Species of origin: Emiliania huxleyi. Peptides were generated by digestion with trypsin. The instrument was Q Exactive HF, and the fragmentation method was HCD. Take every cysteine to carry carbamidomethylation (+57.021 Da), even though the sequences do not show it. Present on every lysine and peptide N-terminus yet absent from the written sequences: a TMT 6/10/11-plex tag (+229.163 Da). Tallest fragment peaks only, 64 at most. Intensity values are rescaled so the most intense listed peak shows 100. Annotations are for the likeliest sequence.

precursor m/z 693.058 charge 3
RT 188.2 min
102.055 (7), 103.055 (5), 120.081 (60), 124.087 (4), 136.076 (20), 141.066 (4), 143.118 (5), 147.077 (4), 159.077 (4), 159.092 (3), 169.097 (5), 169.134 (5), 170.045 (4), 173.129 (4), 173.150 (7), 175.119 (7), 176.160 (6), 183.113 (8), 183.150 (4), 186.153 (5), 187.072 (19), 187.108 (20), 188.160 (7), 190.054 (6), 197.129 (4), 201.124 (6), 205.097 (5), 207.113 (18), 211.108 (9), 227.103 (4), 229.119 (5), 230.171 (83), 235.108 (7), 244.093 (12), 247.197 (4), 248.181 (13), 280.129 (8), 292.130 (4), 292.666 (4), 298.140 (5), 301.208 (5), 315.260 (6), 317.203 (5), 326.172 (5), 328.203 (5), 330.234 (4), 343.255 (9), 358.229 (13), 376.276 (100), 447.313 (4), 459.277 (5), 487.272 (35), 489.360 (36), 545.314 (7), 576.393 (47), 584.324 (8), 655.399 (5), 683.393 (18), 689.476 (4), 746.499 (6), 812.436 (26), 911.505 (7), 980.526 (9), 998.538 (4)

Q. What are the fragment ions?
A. {"102.055": "Imm-E", "120.081": "Imm-F", "159.077": "internal-GE-CO", "169.097": "internal-VS-H2O", "169.134": "internal-PV-CO", "173.129": "internal-LS-CO", "183.113": "internal-LS-H2O", "187.072": "internal-GE", "187.108": "internal-VS", "197.129": "internal-PV", "201.124": "internal-LS", "205.097": "internal-FG", "207.113": "internal-SF-CO", "211.108": "internal-VE-H2O", "227.103": "internal-EP", "229.119": "internal-VE", "230.171": "tag ion", "235.108": "internal-SF", "244.093": "internal-GEG", "292.130": "internal-SFG", "326.172": "internal-EPV", "330.234": "a(1)", "358.229": "b(1)", "376.276": "y(1)", "459.277": "a(2)", "487.272": "b(2)", "489.360": "y(2)", "576.393": "y(3)", "584.324": "b(3)", "655.399": "a(4)", "683.393": "b(4)", "689.476": "y(4)", "746.499": "y(5)", "812.436": "b(5)", "911.505": "b(6)", "980.526": "b(7)-H2O", "998.538": "b(7)"}

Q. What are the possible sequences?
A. QEPVEVSFGEGLSLK
Confidence: very strong

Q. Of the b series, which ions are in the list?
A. b1, b2, b3, b4, b5, b6 and b7.

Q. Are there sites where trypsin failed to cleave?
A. It has none.